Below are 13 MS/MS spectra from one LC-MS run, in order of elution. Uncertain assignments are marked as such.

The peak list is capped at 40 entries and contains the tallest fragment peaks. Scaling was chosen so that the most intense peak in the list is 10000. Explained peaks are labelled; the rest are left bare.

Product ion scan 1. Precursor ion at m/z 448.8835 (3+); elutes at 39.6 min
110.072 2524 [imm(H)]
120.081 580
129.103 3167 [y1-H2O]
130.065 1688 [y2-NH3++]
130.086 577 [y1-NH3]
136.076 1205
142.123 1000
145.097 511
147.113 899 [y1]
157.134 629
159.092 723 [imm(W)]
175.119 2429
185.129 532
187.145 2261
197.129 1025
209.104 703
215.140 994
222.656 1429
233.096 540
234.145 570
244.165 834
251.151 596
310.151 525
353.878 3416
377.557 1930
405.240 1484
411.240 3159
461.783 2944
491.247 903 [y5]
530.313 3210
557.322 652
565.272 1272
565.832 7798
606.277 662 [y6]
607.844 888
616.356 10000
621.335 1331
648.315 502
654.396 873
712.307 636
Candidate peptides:
1) KHWWTDSGAEK, 90%
Error: +2.1 ppm
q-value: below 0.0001
Residues the ladder does not order: K1-T5, S7-E10

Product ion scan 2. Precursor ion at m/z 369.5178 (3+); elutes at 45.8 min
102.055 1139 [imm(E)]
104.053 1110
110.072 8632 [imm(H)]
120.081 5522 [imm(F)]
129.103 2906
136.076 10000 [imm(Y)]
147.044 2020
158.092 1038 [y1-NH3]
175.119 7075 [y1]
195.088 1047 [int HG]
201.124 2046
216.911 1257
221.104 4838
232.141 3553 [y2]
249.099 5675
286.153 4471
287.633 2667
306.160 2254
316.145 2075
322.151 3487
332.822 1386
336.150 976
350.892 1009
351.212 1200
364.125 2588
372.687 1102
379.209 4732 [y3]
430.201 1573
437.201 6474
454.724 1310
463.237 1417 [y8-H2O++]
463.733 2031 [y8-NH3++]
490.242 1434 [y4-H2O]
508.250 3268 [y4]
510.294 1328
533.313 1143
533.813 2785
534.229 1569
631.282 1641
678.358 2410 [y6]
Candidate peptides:
1) YQHGLEFGR, 99%
Error: +1.0 ppm
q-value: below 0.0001
Residues the ladder does not order: Y1-H3, G4-L5

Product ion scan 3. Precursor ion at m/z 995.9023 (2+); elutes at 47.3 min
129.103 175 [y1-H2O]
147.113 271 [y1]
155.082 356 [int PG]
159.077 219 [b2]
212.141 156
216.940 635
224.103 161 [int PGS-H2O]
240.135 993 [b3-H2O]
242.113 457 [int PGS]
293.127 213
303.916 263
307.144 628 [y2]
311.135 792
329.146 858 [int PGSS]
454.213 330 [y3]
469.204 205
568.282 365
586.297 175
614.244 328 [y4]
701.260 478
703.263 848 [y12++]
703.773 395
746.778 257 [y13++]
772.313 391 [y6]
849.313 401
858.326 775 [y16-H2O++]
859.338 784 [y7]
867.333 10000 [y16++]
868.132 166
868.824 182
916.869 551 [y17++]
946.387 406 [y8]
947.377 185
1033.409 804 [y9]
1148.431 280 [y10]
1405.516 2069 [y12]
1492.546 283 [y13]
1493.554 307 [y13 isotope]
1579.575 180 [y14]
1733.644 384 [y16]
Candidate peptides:
1) GTVPGSSPC(cam)DSSSGTC(cam)FC(cam)K, 99%
Error: +1.7 ppm
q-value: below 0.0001
Residues the ladder does not order: G1-T2, P4-G5, P8-C9, G14-T15

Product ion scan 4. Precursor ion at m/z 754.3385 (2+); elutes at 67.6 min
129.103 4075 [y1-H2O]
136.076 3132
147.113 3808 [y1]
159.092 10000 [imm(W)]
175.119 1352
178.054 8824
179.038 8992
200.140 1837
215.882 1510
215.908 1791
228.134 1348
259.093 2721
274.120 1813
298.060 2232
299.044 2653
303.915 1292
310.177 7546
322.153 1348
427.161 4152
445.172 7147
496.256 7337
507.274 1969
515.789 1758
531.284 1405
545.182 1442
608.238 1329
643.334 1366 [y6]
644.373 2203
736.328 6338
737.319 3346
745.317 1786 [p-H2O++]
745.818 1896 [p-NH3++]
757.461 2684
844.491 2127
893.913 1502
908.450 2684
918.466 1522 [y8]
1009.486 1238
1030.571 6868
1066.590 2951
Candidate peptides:
1) QC(cam)DWFQGDQPVK, 90%
Error: +4.2 ppm
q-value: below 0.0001
Residues the ladder does not order: Q1-W4, F5-Q6, G7-V11

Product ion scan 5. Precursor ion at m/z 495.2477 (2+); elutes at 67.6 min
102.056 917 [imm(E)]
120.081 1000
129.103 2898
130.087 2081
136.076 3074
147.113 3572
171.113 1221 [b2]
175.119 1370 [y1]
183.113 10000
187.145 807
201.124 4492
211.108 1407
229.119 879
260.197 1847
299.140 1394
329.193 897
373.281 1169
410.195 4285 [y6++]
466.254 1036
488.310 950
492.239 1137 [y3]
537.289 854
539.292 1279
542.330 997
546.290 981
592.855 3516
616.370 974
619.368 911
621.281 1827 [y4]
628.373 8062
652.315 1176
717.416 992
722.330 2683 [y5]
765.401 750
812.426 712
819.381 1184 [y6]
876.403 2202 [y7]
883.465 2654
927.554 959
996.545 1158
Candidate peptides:
1) LGPTEMWR, 99%
Error: +0.8 ppm
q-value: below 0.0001
Residues the ladder does not order: M6-W7
Probably mixed in: EVATRPLTQDLLK (3+), giving y1 at 147.113, b2 at 229.119, y2 at 260.197, y3 at 373.281, y4 at 488.310, y5 at 616.370, y6 at 717.416, y8 at 927.554, b9 at 996.545

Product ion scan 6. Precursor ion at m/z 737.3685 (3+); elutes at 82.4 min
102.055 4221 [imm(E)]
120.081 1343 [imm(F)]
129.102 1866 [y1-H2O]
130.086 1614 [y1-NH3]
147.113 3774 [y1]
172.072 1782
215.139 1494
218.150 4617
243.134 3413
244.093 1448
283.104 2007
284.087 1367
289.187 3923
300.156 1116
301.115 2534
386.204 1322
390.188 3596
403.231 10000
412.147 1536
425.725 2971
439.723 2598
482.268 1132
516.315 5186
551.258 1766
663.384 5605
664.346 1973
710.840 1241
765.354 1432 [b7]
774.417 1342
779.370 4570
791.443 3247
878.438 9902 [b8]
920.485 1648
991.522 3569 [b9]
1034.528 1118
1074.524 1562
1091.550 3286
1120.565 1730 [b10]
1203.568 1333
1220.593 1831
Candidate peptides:
1) TAFTSEQLLELEKEFHC(cam)K, 60%

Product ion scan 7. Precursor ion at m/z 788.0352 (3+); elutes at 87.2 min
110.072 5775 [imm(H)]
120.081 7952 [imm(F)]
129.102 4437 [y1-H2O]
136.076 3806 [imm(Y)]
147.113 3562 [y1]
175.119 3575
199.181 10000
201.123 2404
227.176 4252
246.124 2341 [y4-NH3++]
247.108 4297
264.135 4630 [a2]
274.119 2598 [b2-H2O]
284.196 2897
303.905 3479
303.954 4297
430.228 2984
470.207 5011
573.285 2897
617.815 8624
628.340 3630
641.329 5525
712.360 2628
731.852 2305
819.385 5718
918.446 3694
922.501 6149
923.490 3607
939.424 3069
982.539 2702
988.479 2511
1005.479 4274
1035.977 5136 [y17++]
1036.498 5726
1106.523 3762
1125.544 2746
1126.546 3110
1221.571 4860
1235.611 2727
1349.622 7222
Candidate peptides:
1) QYPWGIVQVENENHC(cam)DFVK, 60%
2) QYGQTVATYESC(cam)STAAFKHGR, 10%
Probably mixed in: EGFFGNPLAPNPADK (2+), giving y4 at 430.228, y6 at 641.329, y7 at 712.360, y9 at 922.501

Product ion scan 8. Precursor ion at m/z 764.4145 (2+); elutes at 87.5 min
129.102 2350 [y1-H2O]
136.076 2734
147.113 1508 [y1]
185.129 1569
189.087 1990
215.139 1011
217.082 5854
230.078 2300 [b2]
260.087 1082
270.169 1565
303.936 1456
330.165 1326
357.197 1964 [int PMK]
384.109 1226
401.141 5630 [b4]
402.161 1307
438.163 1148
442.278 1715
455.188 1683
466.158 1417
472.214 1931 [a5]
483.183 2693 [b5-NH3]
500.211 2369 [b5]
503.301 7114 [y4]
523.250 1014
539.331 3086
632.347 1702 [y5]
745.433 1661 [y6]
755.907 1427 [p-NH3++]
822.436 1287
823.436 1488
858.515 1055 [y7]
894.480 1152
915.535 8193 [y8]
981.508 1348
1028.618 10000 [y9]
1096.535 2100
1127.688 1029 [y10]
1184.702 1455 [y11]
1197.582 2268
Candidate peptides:
1) DNNGVIGLLEPMKK, 99%
Error: +1.2 ppm
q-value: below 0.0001
Residues the ladder does not order: D1-N2, P11-K13

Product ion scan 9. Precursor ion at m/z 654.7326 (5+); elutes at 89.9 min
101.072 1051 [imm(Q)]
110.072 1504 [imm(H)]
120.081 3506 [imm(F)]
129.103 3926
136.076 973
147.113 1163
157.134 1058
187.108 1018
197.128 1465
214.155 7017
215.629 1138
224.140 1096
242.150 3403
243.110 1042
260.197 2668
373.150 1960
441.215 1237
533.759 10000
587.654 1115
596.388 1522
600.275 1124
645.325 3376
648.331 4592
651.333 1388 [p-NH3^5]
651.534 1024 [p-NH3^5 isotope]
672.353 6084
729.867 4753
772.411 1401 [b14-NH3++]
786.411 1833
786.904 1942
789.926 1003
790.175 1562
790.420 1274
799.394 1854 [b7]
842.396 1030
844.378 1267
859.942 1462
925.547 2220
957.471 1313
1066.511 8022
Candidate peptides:
1) RVEELGDLAQAHIQHLSEAAGEDDHFLIR, 60%

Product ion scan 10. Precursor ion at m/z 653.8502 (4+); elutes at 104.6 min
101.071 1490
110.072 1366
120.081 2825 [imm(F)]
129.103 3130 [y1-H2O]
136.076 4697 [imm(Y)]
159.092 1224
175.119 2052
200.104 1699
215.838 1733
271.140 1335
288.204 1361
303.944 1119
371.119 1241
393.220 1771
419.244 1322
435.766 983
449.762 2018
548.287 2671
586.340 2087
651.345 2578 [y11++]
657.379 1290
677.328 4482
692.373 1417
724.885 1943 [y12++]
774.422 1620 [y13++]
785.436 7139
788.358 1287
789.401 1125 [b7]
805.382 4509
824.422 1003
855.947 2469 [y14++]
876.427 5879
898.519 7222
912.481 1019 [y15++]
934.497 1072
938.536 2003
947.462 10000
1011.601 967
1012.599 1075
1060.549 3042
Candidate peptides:
1) LGDLNYLIYVFPDRPKDEVFAK, 60%

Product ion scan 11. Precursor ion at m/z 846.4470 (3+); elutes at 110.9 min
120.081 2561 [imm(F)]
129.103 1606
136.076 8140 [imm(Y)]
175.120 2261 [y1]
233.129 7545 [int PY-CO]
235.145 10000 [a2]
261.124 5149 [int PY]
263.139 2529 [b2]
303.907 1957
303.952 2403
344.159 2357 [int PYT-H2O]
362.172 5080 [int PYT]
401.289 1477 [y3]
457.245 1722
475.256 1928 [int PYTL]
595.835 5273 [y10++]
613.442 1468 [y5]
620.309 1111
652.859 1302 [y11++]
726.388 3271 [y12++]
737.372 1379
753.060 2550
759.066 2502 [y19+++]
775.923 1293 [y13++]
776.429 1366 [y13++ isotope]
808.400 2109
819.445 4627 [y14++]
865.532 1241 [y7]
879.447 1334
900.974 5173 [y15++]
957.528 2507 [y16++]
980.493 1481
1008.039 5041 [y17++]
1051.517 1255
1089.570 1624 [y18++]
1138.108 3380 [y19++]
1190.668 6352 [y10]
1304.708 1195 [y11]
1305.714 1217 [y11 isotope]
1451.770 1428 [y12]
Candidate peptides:
1) YVPYTLYSVFNPNNHDLVLIR, 99%
Error: +3.0 ppm
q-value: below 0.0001
Residues the ladder does not order: Y1-V2, P12-N14, H15-D16, L17-V18

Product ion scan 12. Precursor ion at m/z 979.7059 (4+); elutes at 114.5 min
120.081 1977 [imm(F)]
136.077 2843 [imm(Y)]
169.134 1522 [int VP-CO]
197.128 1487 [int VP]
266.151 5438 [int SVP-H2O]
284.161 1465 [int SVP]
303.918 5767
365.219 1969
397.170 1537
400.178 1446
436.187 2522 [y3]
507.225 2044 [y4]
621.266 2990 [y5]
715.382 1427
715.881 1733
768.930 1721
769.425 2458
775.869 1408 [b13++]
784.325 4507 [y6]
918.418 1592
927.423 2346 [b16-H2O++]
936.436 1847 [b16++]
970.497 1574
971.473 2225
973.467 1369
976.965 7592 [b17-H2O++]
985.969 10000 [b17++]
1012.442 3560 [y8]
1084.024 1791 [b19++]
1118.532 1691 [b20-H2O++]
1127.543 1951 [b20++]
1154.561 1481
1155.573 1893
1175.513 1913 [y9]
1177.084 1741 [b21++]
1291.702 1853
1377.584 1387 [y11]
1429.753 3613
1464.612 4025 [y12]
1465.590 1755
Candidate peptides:
1) DHEKDAFEHIVTQFSSVPVSVVSDSYDIYNAC(cam)EK, 90%
Error: -0.0 ppm
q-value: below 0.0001
Residues the ladder does not order: D1-Q13, F14-S16, P18-V19, D24-S25, D27-I28, C32-K34

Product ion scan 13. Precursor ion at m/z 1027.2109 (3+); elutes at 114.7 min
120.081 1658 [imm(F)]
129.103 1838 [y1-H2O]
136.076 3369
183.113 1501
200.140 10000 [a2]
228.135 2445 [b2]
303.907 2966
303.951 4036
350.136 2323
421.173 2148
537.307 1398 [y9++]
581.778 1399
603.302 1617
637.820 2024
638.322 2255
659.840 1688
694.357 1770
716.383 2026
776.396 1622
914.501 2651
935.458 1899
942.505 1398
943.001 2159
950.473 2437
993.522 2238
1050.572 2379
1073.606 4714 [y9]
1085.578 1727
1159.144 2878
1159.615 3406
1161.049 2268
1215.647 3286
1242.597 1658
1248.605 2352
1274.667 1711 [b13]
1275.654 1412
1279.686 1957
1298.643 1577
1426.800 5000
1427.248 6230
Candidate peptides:
1) NIPGNSAVVEHGVTGLLFSNPQEFIQLAK, 60%

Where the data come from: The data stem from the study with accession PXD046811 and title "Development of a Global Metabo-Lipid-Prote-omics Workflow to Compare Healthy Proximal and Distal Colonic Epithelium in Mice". Sample source (organism): Mus musculus. Proximal and distal colonic epithelium of healthy wild-type mice were compared using a combined metabolomics, lipidomics and proteomics workflow. Each colon region was sampled from four mice in three biopsies each. The proteomics data are label-free. MTBE/MeOH/NH4Cl extraction; protein pellet lysed in urea, reduced, alkylated, trypsin digested, C18 desalted; nanoLC Q Exactive HF-X, DDA, positive mode. Sample details: genotype: wild type; health: healthy. enzyme=trypsin. Fragmentation: HCD; instrument: Q Exactive HF-X.